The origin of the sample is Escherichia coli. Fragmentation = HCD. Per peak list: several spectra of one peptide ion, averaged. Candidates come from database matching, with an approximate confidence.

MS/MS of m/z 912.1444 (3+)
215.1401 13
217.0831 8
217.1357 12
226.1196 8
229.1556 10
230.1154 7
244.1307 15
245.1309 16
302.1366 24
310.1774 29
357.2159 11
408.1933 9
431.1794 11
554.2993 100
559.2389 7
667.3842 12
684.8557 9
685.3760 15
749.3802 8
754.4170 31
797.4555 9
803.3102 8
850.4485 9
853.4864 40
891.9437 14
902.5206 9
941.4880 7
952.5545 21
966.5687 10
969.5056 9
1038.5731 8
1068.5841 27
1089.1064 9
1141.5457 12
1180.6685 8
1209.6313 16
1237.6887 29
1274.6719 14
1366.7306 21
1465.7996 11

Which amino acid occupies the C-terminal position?
K = lysine.

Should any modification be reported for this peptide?
None to report.

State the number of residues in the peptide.
Number of residues: 24.

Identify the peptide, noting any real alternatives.
SVDEQEDKPLKVEGIDVVSLPFYK [99%]

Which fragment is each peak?
554.30 (y4), 853.49 (y7), 754.42 (y6), 310.18 (y2), 1237.69 (y11), 302.14 (b3), 1366.73 (y12), 952.55 (y8), 245.13 (int PF), 244.13 (int DK), 891.94 (b16^2), 1274.67 (y22^2), 217.14 (int PF-CO), 1141.55 (b10), 667.38 (y5), 1465.80 (y13), 431.18 (b4), 357.22 (int KVE), 966.57 (y17^2), 408.19 (int PFY), 902.52 (y16^2), 684.86 (b12^2), 797.46 (y14^2), 749.38 (b13^2), 803.31 (b7), 1180.67 (y10), 941.49 (b17^2), 559.24 (b5)

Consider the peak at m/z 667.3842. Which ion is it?
Assignment for m/z 667.3842: y5, i.e. the last 5 residues (LPFYK), charge 1+.

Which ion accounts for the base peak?
m/z 554.2993 corresponds to y4, i.e. the last 4 residues (PFYK), charge 1+.

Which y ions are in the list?
y2, y4, y5, y6, y7, y8, y10, y11, y12, y13, y14, y16, y17 and y22.

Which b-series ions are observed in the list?
b3, b4, b5, b7, b10, b12, b13, b16 and b17.